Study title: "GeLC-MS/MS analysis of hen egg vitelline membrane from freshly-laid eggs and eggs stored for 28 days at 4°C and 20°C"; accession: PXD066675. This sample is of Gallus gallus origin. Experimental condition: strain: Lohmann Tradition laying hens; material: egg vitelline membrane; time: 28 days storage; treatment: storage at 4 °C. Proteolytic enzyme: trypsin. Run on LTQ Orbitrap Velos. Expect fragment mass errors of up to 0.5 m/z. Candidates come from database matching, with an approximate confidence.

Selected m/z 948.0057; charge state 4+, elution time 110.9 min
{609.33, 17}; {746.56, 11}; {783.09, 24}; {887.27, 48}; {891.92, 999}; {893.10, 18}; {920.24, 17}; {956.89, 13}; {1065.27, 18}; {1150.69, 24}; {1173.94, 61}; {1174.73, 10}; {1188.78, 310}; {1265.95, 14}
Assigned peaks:
mz,ion
887.27,y15^2
783.09,y21^3
1188.78,y33^3
Peptide: ILPGSEVNLHLQAAPGSTC(cam)AVWAVDQTVFLLKPEK, probability 0.60